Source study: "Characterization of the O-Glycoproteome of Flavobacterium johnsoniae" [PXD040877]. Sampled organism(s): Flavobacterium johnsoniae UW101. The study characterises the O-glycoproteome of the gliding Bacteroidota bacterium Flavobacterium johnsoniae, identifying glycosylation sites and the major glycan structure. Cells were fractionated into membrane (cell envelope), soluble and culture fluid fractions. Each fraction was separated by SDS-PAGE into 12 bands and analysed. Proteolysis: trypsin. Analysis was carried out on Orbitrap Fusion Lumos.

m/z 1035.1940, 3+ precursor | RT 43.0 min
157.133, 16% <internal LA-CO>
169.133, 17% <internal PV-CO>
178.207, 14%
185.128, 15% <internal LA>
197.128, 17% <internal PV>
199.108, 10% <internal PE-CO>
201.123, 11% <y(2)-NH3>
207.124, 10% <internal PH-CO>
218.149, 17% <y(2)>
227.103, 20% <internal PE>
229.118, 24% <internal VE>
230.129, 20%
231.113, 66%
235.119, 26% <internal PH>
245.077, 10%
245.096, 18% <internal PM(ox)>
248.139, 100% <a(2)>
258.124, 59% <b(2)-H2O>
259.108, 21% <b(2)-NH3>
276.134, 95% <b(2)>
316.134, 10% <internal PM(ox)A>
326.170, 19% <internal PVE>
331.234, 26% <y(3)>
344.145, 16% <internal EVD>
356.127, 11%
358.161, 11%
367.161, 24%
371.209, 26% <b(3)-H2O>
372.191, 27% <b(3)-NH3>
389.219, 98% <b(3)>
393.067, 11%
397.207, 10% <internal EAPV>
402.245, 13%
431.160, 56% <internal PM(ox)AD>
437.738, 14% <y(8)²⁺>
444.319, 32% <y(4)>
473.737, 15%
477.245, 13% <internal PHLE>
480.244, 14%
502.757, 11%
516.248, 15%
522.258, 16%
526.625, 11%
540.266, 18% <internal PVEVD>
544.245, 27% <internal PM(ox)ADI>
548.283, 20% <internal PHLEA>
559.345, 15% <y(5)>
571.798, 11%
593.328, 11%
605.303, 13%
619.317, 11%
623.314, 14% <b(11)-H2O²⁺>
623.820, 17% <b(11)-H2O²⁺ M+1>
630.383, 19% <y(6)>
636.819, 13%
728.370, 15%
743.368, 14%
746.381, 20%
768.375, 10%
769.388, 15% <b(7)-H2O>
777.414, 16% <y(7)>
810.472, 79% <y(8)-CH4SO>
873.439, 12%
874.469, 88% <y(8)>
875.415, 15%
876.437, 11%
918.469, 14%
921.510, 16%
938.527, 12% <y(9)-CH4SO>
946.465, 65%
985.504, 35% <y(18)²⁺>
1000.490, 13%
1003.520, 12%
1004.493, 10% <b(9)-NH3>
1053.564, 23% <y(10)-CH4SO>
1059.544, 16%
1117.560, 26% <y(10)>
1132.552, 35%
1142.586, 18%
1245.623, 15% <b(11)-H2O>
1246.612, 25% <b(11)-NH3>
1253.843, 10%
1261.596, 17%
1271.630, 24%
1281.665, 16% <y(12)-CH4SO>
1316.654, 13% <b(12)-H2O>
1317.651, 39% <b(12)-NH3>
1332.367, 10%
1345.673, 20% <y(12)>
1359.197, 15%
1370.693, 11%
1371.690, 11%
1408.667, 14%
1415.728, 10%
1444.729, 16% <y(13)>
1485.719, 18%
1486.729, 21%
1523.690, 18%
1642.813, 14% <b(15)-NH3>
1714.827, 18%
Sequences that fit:
- QFLPETAPHLEAPVEVDLDQPM(ox)ADILAK: 90%
Modified residues: oxidation on M22
Monoisotopic mass: 3102.5584 Da
Precursor mass error: +0.6 ppm
Backbone bonds with an ion: 13 of 27
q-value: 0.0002
From protein: Fumarate hydratase class I (Fjoh_0881, A5FLK6)
Location: 342-369
Neutral mass: 3102.560 Da